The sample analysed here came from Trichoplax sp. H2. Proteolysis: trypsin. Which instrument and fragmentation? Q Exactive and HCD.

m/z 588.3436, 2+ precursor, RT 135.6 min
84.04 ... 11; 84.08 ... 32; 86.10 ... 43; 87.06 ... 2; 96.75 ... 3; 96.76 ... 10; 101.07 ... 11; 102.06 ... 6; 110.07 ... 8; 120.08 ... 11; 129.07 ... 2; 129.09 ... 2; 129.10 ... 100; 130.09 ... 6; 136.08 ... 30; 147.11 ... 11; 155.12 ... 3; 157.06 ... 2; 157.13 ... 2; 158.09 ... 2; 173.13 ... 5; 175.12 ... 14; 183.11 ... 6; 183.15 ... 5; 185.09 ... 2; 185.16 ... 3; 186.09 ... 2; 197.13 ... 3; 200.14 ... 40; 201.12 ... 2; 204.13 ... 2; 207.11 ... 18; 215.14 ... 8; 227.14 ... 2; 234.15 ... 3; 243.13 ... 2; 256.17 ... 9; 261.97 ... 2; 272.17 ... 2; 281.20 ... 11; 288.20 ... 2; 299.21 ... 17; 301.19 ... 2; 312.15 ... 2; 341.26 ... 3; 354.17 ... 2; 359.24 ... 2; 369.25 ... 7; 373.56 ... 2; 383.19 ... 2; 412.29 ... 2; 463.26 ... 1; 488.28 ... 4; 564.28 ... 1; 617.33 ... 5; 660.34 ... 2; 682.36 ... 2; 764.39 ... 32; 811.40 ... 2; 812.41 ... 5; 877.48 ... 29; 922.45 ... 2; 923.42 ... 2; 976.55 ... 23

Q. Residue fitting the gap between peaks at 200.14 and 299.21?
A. The match is valine (V): gap 99.07, residue mass 99.07.

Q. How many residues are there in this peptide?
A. 10 residues long.

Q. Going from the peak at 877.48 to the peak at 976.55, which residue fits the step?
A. Subtraction gives 99.07, which matches the residue mass of valine (V) (99.07).

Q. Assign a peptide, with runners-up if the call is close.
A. AKVIFEELAR - firm

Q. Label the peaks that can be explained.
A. 86.10 imm. L/I | 200.14 b2 | 84.08 imm. K-NH3 | 764.39 y6 | 877.48 y7 | 976.55 y8 | 299.21 b3 | 175.12 y1 | 281.20 b3-H2O | 120.08 imm. F | 84.04 imm. E-H2O | 215.14 internal EL-CO | 102.06 imm. E | 183.11 b2-NH3 | 617.33 y5 | 488.28 y4 | 341.26 internal KVI | 243.13 internal EL | 359.24 y3 | 158.09 y1-NH3 | 412.29 b4

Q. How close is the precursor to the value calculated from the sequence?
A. Theory gives m/z 588.3428; the error is then +1.4 ppm.

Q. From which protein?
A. SCP2 domain-containing protein (TRIADDRAFT_59382, B3S4X5, Trichoplax adhaerens), residues 20 to 29.